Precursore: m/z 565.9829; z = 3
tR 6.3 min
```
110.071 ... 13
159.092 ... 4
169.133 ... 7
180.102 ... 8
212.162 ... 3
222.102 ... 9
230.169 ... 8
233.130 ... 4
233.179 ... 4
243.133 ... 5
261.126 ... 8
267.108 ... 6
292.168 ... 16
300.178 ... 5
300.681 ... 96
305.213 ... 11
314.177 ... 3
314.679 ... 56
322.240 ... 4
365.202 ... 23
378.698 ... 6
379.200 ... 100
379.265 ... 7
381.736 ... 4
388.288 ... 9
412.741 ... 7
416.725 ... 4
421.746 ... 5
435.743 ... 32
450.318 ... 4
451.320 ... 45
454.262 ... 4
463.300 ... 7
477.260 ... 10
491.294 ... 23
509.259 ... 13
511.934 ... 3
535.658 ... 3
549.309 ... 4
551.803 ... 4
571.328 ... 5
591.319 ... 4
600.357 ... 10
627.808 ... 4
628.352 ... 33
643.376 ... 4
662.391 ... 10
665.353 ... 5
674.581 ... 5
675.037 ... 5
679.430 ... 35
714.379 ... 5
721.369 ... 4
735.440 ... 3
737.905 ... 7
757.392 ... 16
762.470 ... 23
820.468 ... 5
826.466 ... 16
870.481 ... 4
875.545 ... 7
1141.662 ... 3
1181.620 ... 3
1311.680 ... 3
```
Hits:
  (+304.21)-WHELM(+15.99)LDK(+304.21) - 0.99
Formula: C65[13C]14H124N14[15N]4O20S
Monoisotopic mass: 1694.9311 Da
Precursor mass error: -2.5 ppm
Share of listed intensity explained: 59%
Bonds covered: 6 of 7
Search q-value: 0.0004
Observed mass: 1694.927 Da
Interpreted peaks: 110.071 -> Imm-H | 159.092 -> Imm-W | 233.130 -> int. LM(+15.99)-CO | 243.133 -> int. EL | 261.126 -> int. LM(+15.99) | 267.108 -> int. HE | 305.213 -> whole tag | 314.679 -> b2++ | 379.200 -> b3++ | 435.743 -> b4++ | 451.320 -> y1 | 463.300 -> a1 | 491.294 -> b1 | 509.259 -> b5++ | 600.357 -> a2 | 628.352 -> b2 | 679.430 -> y3 | 757.392 -> b3 | 762.470 -> y4-CH4SO | 826.466 -> y4 | 870.481 -> b4 | 875.545 -> y5-CH4SO | 1181.620 -> b7-CH4SO

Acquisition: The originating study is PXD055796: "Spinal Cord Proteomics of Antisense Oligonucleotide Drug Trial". The sample derives from Homo sapiens. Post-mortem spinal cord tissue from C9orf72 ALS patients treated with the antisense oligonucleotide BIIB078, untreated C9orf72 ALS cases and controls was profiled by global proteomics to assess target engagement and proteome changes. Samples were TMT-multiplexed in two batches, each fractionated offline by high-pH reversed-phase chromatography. Proteolysis was carried out with trypsin. Acquisition details: instrument Orbitrap Astral, fragmentation HCD.